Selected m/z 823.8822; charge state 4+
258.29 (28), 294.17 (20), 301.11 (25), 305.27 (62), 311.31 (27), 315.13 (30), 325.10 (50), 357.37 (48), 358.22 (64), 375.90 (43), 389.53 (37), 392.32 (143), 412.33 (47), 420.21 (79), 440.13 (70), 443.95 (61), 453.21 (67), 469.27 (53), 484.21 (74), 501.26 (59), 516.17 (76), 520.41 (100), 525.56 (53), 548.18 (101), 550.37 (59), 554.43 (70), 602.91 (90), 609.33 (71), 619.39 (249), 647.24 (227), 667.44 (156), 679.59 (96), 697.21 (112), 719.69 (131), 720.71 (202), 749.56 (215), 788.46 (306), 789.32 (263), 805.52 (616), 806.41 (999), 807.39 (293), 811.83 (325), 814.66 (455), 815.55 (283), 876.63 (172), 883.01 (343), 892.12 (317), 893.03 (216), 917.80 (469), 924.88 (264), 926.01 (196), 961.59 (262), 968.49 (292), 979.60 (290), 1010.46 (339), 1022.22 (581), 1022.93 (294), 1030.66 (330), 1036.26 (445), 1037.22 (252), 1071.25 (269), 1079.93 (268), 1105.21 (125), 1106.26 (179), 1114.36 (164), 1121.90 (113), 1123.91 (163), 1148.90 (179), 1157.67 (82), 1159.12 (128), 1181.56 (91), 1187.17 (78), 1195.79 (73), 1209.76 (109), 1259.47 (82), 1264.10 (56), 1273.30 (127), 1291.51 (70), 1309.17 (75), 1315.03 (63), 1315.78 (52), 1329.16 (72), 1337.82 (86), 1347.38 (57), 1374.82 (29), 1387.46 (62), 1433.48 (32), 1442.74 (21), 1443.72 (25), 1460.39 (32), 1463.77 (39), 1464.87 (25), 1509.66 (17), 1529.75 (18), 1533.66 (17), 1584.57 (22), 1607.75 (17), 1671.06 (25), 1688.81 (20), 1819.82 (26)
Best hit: DIENQYETQITQIEHEVS[+27.9949]SSGQEVQSSAK (prob. 0.20); or DIENQYETQITQIEHEVSSSGQEVQS[+27.9949]SAK (prob. 0.15); or DIENQYETQITQIEHEVSSS[+27.9949]GQEVQSSAK (prob. 0.15); or DIENQYETQITQIEHEVSS[+27.9949]SGQEVQSSAK (prob. 0.15)
Too few site-determining ions to place the modification firmly.
Measured neutral mass: 3291.500 Da
Annotated peaks, taking the likeliest candidate: 305.27 (y3) | 392.32 (y4) | 520.41 (y5) | 619.39 (y6) | 876.63 (y8) | 554.43 (y11++) | 979.60 (y18++) | 1347.38 (y24++) | 1022.22 (y27+++) | 358.22 (b3) | 892.12 (b7) | 1463.77 (b12) | 1036.26 (b17++) | 1273.30 (b22++) | 1337.82 (b23++) | 1387.46 (b24++) | 1688.81 (b14-NH3) | 1264.10 (b22-H2O++) | 893.03 (b7 isotope) | 1464.87 (b12 isotope)

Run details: Sample: Arabidopsis thaliana. Digestion: trypsin. MS/MS acquired on LTQ Orbitrap Velos. Expect fragment mass errors of up to 0.5 m/z.